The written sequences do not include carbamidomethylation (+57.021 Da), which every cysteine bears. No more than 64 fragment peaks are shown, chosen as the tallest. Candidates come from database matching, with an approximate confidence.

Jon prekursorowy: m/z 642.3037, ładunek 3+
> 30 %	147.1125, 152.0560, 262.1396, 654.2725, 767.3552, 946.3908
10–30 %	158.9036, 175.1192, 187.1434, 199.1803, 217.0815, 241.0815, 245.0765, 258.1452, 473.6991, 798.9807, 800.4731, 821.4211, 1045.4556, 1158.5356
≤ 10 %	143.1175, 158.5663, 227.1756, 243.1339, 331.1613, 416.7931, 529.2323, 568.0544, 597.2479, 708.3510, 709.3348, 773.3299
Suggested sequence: SQDHYTVDVLIGGYDDK
Confidence: probable, 90%
Also possible: none in contention
Calculated monoisotopic mass: 1923.8850 Da; Matched intensity: 62%; Bonds covered: 7 of 16; Protein: Proteasome subunit beta type-2 (pbs-4, P91477); Location: 95-111; Protein's organism: Caenorhabditis elegans; Precursor neutral mass: 1923.889 Da
Fragment ions: [(147.1125, "y1"), (199.1803, "internal-LI-28"), (227.1756, "internal-LI"), (262.1396, "y2"), (473.6991, "b8^2+"), (597.2479, "y5"), (654.2725, "y6"), (767.3552, "y7"), (946.3908, "b8"), (1045.4556, "b9"), (1158.5356, "b10")]

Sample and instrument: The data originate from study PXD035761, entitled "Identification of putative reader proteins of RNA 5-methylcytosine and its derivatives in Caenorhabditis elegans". This one is from Caenorhabditis elegans. Recorded for this sample: material: whole worm lysate, RNA bait pulldown; time: gravid adult; medium: NGM plates with E. coli HB101. Protease for the digest: trypsin. Instrument | Q Exactive. Note that fragments of known charge are reported as if singly charged.